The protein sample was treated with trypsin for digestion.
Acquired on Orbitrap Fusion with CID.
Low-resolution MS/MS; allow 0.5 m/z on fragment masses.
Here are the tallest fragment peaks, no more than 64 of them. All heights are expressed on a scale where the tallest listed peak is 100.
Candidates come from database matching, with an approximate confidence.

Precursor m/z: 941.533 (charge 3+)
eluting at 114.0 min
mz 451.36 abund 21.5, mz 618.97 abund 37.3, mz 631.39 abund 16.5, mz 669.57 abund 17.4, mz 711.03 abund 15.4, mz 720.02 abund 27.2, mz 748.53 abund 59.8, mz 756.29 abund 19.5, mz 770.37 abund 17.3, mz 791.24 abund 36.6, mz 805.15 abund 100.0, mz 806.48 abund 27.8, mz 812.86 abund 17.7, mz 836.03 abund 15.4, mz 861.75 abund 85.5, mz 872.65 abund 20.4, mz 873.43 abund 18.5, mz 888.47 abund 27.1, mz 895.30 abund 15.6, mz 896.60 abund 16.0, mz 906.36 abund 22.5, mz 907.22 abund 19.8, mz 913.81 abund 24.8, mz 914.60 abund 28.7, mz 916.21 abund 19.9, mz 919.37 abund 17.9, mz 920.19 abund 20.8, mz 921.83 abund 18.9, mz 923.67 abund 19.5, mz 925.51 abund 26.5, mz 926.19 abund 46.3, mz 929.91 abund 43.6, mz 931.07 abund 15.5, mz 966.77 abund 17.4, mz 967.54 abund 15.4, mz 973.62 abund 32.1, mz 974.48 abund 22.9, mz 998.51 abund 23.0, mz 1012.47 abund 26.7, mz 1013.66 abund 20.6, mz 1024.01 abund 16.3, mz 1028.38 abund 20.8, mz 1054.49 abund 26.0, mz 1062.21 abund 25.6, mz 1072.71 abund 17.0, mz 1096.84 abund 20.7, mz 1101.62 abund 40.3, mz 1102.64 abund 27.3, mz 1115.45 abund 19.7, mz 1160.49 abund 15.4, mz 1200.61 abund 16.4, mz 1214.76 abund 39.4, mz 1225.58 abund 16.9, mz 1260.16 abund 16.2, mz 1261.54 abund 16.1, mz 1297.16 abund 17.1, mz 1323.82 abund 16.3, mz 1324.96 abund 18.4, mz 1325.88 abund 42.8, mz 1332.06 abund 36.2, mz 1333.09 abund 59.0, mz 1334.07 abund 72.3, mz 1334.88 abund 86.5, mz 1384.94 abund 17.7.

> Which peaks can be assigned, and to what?
631.39 = y5 | 872.65 = y7 +QL | 973.62 = y8 +T | 1101.62 = y9 +Q | 1214.76 = y10 +L | 1384.94 = y12 +GI | 618.97 = b5(2+) | 669.57 = b6(2+) +T | 720.02 = b7(2+) +T | 748.53 = b8(2+) +G | 805.15 = b9(2+) +I | 861.75 = b10(2+) +L | 925.51 = b11(2+) +Q | 1096.84 = b14(2+) +TQL | 1225.58 = b16(2+) +QE | 1324.96 = b18(2+) +AQ | 974.48 = y8 iso1 | 1102.64 = y9 iso1

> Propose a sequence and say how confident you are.
(+304.21)-LK(+304.21)EQETTGILQTQLQEAQR 0.99